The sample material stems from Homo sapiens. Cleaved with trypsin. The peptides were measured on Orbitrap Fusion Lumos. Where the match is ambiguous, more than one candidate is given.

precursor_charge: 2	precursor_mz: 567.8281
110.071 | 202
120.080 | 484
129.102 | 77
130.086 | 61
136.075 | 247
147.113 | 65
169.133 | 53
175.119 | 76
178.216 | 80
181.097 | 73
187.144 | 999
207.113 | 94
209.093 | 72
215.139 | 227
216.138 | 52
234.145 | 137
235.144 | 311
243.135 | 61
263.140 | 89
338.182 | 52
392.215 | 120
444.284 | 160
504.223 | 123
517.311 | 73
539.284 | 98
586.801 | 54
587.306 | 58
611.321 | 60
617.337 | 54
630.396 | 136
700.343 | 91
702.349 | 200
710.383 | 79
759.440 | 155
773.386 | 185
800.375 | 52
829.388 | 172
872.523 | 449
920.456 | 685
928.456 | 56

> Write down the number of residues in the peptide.
Peptide length = 9 residues.

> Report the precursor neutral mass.
1133.642 Da, which is the difference m/z − 1.00728 multiplied by 2.

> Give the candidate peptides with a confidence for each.
YVLELLQTR - very strong

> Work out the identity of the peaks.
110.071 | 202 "n/a"
120.080 | 484 "n/a"
129.102 | 77 "n/a"
130.086 | 61 "n/a"
136.075 | 247 "imm(Y)"
147.113 | 65 "n/a"
169.133 | 53 "n/a"
175.119 | 76 "y1+"
178.216 | 80 "n/a"
181.097 | 73 "n/a"
187.144 | 999 "n/a"
207.113 | 94 "n/a"
209.093 | 72 "n/a"
215.139 | 227 "n/a"
216.138 | 52 "n/a"
234.145 | 137 "n/a"
235.144 | 311 "a2+"
243.135 | 61 "n/a"
263.140 | 89 "b2+"
338.182 | 52 "n/a"
392.215 | 120 "n/a"
444.284 | 160 "n/a"
504.223 | 123 "n/a"
517.311 | 73 "y4+"
539.284 | 98 "n/a"
586.801 | 54 "n/a"
587.306 | 58 "n/a"
611.321 | 60 "n/a"
617.337 | 54 "n/a"
630.396 | 136 "y5+"
700.343 | 91 "n/a"
702.349 | 200 "n/a"
710.383 | 79 "n/a"
759.440 | 155 "y6+"
773.386 | 185 "n/a"
800.375 | 52 "n/a"
829.388 | 172 "n/a"
872.523 | 449 "y7+"
920.456 | 685 "n/a"
928.456 | 56 "n/a"
Looks chimeric with: TIFAYFTGSK [z=2] - y1+ 147.11, b2+ 215.14, y2+ 234.15, y4+ 392.22, y5+ 539.28, y6+ 702.35, y7+ 773.39, y8+ 920.46